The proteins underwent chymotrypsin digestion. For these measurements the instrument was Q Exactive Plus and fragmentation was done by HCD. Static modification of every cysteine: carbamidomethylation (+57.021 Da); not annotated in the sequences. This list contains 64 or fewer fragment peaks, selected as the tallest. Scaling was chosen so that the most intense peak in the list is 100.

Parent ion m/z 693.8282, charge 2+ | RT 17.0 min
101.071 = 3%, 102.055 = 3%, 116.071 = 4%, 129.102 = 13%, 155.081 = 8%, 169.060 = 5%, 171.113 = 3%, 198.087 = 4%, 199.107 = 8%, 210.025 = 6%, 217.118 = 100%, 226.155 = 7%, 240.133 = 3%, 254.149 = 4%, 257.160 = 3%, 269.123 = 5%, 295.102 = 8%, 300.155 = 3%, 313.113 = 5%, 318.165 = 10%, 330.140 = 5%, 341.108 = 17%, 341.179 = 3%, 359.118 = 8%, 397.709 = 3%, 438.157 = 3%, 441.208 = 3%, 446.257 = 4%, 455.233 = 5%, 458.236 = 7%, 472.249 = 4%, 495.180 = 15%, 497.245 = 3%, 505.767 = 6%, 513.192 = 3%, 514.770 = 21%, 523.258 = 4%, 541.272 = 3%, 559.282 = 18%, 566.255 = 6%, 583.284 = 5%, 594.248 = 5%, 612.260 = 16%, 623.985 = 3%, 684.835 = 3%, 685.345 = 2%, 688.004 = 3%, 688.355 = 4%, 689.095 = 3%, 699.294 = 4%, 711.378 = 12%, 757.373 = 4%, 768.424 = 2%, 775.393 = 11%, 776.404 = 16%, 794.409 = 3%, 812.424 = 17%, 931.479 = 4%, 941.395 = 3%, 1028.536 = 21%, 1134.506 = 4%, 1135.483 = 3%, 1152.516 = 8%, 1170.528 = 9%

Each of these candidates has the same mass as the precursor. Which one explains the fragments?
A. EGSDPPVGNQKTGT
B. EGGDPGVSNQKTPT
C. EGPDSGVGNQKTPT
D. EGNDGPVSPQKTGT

B

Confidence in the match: 0.99
Annotation:
- y2+, 217.118
- y3+, 318.165
- y4+, 446.257
- y6+, 688.355
- y7+, 775.393
- y9+, 931.479
- y10+, 1028.536
- y10++, 514.770
- b4+, 359.118
- b6+, 513.192
- b7+, 612.260
- b8+, 699.294
- b10+, 941.395
- b12+, 1170.528
- y2-H2O+, 199.107
- y3-H2O+, 300.155
- y7-H2O+, 757.373
- y10-H2O++, 505.767
- b2-H2O+, 169.060
- b4-H2O+, 341.108
- b5-H2O+, 438.157
- b6-H2O+, 495.180
- b7-H2O+, 594.248
- b12-H2O+, 1152.516
- a1+, 102.055
- int PG, 155.081
- int PGV, 254.149
- int QK, 257.160
- int SNQ, 330.140
- int PGVS, 341.179
- int SNQK, 458.236
- int NQKT, 472.249
- int PGVSNQ, 583.284
- imm(Q), 101.071